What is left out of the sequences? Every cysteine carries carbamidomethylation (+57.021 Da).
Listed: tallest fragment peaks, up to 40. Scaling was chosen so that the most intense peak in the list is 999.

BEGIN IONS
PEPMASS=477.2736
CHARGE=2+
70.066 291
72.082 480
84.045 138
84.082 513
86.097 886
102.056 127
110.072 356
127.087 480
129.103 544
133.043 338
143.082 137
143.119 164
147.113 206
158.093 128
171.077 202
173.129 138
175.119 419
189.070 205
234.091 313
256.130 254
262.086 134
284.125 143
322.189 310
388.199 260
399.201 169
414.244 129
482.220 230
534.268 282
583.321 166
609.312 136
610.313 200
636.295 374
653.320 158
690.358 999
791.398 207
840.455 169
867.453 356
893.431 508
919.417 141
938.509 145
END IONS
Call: LSAVAIHDK, 70%; or LSHRERR, 5%
Neutral mass: 952.533 Da
Interpreted peaks for the leading candidate:
y1 +K	147.11
y3 +HD	399.20
y5 +AI	583.32
y8 +SAV	840.46
y1-H2O	129.10
a2	173.13
internal AIH	322.19
Imm-V	72.08
Imm-K-NH3	84.08
Imm-L/I	86.10
Imm-H	110.07

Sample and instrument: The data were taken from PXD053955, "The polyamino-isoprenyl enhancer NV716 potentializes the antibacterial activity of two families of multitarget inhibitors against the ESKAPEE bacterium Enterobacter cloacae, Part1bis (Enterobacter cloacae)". In terms of species, the sample is from Enterobacter cloacae. Recorded for this sample: strain: ATCC 23355; material: cell lysate; extract: streptavidin enrichment of click-labelled proteins. The proteins had been digested by trypsin. Instrument for these spectra: Q Exactive Plus. Note that fragments of known charge are reported as if singly charged.